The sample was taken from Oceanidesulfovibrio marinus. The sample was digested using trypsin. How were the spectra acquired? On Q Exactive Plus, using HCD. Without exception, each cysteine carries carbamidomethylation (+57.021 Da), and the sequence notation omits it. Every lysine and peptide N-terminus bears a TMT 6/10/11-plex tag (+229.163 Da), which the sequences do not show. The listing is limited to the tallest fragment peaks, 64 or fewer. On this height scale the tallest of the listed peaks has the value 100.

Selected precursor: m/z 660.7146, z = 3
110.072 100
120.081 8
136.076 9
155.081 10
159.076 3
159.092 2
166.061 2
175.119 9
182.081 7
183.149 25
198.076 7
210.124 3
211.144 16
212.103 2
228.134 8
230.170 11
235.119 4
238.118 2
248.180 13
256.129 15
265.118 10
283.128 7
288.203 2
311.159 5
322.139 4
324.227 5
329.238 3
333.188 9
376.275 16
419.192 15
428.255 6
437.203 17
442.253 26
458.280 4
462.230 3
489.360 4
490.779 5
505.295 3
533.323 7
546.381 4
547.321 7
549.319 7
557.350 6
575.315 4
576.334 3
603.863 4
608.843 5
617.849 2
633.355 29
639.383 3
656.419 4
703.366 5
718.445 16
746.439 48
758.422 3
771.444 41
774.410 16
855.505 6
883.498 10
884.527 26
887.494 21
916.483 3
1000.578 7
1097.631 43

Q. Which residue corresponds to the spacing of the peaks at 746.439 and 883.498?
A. With a residue mass of 137.059, histidine (H) matches the gap of 137.059.

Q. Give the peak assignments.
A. {"H immonium": 110.072, "F immonium": 120.081, "internal GT": 159.076, "y1": 175.119, "internal PI-CO": 183.149, "internal PI": 211.144, "intact tag": 230.170, "internal HP": 235.119, "internal PIL": 324.227, "y3": 333.188, "b7^2": 442.253, "y4": 462.230, "b8^2": 490.779, "b3": 505.295, "b9^2": 547.321, "y10^2": 549.319, "y5": 575.315, "b4": 576.334, "b10^2": 603.863, "y11-H2O^2": 608.843, "y11^2": 617.849, "b5": 633.355, "b11^2": 639.383, "a6": 718.445, "b6": 746.439, "y7": 774.410, "a7": 855.505, "b7": 883.498, "y8": 887.494, "y9": 1000.578, "y10": 1097.631}

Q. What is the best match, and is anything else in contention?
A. AGFAGLHPILAQLEGTR - firm